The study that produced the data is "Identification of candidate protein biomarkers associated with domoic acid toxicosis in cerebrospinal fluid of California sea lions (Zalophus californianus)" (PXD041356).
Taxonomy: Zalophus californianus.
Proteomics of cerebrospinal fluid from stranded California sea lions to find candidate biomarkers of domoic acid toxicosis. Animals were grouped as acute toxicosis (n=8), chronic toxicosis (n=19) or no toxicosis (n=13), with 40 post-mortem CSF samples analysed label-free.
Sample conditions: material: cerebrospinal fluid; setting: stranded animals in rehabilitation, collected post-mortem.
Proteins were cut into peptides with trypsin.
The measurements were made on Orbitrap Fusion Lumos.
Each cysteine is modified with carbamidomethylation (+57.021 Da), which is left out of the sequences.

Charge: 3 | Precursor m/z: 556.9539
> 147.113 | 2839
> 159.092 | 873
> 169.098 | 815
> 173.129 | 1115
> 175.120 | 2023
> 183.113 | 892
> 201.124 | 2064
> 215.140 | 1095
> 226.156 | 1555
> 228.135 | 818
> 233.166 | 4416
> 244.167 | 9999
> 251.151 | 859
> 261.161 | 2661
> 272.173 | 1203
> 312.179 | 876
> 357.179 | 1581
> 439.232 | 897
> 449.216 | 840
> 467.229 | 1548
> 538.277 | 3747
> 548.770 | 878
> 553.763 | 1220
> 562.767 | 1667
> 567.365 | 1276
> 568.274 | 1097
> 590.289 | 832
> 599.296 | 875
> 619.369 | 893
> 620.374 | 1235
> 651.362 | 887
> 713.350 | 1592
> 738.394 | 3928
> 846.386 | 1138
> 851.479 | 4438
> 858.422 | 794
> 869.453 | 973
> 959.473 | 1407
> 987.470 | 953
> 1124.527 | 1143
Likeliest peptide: STIHEMFLHTLDPK (98%)
Mods: none
Molecular formula: C75H117N19O22S
Monoisotopic mass: 1667.8341 Da
Share of listed intensity explained: 35%
Bonds covered: 8 of 13
Organism: Zalophus californianus
Observed mass: 1667.840 Da
Stretches of unproven order: S1-H4, M6-F7, L11-D12
Annotation: 147.11 (y1) | 244.17 (y2) | 439.23 (b4) | 568.27 (b5) | 846.39 (b7) | 959.47 (b8) | 548.77 (b9++) | 599.30 (b10++) | 713.35 (b12++) | 226.16 (y2-H2O) | 590.29 (b10-H2O++) | 467.23 (HTLD internal)